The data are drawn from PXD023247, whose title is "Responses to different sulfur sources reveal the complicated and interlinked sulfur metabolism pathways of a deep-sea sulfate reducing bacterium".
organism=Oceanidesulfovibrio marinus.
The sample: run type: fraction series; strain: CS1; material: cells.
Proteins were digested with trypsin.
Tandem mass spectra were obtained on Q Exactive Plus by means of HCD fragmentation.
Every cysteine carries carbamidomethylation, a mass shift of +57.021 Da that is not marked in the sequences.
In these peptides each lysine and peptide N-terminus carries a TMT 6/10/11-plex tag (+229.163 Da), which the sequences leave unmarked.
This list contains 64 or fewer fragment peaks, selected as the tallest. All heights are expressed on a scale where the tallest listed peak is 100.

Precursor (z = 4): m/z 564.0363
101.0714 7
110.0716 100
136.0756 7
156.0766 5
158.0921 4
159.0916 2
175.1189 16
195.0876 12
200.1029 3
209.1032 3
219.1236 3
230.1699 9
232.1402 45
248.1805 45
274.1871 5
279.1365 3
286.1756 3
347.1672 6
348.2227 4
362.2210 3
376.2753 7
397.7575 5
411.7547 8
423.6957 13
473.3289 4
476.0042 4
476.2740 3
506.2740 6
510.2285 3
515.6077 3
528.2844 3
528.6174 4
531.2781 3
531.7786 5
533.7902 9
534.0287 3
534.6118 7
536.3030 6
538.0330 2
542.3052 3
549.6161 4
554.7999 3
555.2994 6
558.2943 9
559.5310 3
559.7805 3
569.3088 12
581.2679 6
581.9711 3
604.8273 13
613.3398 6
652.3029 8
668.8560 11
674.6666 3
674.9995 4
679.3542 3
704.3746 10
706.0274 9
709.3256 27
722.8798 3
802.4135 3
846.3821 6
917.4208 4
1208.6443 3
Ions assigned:
175.1189,y1
232.1402,y2
347.1672,y3
510.2285,y4
581.2679,y5
652.3029,y6
709.3256,y7
846.3821,y8
423.6957,y8^2
917.4208,y9
362.2210,b5^2
411.7547,b6^2
476.2740,b7^2
533.7902,b8^2
569.3088,b9^2
1208.6443,b10
604.8273,b10^2
668.8560,b11^2
704.3746,b12^2
515.6077,b13^3
534.6118,b14^3
558.2943,b15^3
581.9711,b16^3
674.6666,b18^3
158.0921,y1-17
559.5310,parent-18^4
559.7805,parent-17^4
195.0876,internal HG
200.1029,internal AQ
209.1032,internal AH
286.1756,internal SVV
101.0714,Imm-Q
110.0716,Imm-H
136.0756,Imm-Y
230.1699,whole tag
674.9995,b18^3 M+1
Likeliest peptide: HGISVVEDAAQAHGAAYN[Deamidated]GR
P(correct): 0.99
Mods: deamidation on N18 | Elemental formula: C93[13C]4H150N29[15N]O32 | Calculated monoisotopic mass: 2252.1137 Da | Precursor error: +1.1 ppm | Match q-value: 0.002 | Neutral mass: 2252.116 Da | Order not fixed by the main ion series: H1-V5